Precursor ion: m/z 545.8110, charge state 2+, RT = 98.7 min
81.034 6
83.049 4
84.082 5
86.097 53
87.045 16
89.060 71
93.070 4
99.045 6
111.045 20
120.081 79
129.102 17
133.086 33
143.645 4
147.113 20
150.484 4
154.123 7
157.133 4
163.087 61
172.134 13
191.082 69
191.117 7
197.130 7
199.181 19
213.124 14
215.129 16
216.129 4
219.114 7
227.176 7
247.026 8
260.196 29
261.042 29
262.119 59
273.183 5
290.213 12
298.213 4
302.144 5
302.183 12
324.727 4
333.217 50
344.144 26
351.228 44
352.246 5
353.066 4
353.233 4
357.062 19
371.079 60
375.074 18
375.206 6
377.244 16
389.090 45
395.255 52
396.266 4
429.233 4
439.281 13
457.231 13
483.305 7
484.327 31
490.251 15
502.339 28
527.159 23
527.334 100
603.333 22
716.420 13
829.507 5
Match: [Carbamyl]-FALLLDDLK
Assignment confidence: 85%
Modified residues: carbamylation on the N-terminus
Formula: C51H83N11O15
Precursor mass error: +0.4 ppm
Cleavages seen: 7 of 8
Observed mass: 1089.607 Da
Fragment ions:
81.034 6 n/a
83.049 4 n/a
84.082 5 imm. K-NH3
86.097 53 imm. L/I
87.045 16 n/a
89.060 71 n/a
93.070 4 n/a
99.045 6 n/a
111.045 20 n/a
120.081 79 imm. F
129.102 17 y1-H2O
133.086 33 n/a
143.645 4 n/a
147.113 20 y1
150.484 4 n/a
154.123 7 n/a
157.133 4 n/a
163.087 61 a1
172.134 13 n/a
191.082 69 b1
191.117 7 n/a
197.130 7 n/a
199.181 19 n/a
213.124 14 n/a
215.129 16 n/a
216.129 4 n/a
219.114 7 n/a
227.176 7 n/a
247.026 8 n/a
260.196 29 y2
261.042 29 n/a
262.119 59 b2
273.183 5 n/a
290.213 12 n/a
298.213 4 int(ALL)
302.144 5 n/a
302.183 12 n/a
324.727 4 n/a
333.217 50 n/a
344.144 26 int(LDD)
351.228 44 n/a
352.246 5 n/a
353.066 4 n/a
353.233 4 n/a
357.062 19 n/a
371.079 60 n/a
375.074 18 n/a
375.206 6 b3
377.244 16 n/a
389.090 45 n/a
395.255 52 n/a
396.266 4 n/a
429.233 4 n/a
439.281 13 n/a
457.231 13 int(LLDD)
483.305 7 n/a
484.327 31 n/a
490.251 15 y4
502.339 28 n/a
527.159 23 n/a
527.334 100 n/a
603.333 22 y5
716.420 13 y6
829.507 5 y7

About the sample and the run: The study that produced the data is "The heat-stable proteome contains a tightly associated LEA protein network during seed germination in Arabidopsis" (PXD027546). Sample: Arabidopsis thaliana. The study follows Arabidopsis seed germination over 72 hours, from dry seed through 24, 36, 48, 60 and 72 hours after imbibition. It focuses on the heat-stable proteome, including late embryogenesis abundant proteins, alongside primary metabolites. Three biological replicates per time point were used for proteomics. The sample: strain: Col-0; genotype: wild type; extract: heat-stable protein fraction. The enzyme used for digestion was trypsin. MS instrument: Q Exactive HF | fragmentation: HCD.